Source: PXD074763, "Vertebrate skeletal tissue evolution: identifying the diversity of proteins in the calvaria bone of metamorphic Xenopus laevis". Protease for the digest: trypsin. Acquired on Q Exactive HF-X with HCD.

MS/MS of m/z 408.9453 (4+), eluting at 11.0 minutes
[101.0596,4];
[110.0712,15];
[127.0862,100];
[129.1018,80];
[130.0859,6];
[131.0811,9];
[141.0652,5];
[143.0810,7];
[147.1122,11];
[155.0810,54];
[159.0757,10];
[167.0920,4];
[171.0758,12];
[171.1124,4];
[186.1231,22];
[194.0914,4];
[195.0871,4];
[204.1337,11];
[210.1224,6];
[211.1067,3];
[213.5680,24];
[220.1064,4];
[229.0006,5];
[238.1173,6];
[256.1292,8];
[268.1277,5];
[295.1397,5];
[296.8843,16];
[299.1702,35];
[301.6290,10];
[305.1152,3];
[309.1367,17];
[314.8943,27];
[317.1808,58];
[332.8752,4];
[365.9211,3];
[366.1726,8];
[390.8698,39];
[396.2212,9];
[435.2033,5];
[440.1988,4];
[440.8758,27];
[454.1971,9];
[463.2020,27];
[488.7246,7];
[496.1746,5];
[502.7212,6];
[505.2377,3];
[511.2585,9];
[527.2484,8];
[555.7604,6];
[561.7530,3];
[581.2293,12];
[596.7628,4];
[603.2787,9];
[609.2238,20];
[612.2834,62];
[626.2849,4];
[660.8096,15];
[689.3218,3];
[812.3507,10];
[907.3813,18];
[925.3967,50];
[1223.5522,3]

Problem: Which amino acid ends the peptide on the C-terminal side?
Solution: That is lysine (K).

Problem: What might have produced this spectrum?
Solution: {"GPTGPP(+15.99)GKP(+15.99)GEDGHP(+15.99)GK": "probable"}

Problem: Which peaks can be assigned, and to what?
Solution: 110.07 imm. H, 127.09 a2, 129.10 y1-H2O, 130.09 y1-NH3, 131.08 TG-CO internal, 141.07 TG-H2O internal, 143.08 P(+15.99)G-CO internal, 147.11 y1, 155.08 b2, 159.08 TG internal, 167.09 GH-CO internal, 171.08 P(+15.99)G internal, 186.12 y2-H2O, 195.09 GH internal, 204.13 y2, 211.11 PP(+15.99) internal, 238.12 b3-H2O, 256.13 b3, 268.13 GPP(+15.99) internal, 295.14 b4-H2O, 299.17 y3-H2O, 309.14 y9^3+, 317.18 y3, 396.22 PP(+15.99)GK internal, 440.88 y13^3+, 454.20 y9-H2O^2+, 463.20 y9^2+, 505.24 b6-H2O, 511.26 y5, 527.25 y10^2+, 555.76 y11^2+, 561.75 b12^2+, 603.28 y12-H2O^2+, 609.22 P(+15.99)GEDGH internal, 612.28 y12^2+, 626.28 y6, 660.81 y13^2+, 689.32 y14^2+, 812.35 y8, 907.38 y9-H2O, 925.40 y9, 1223.55 y12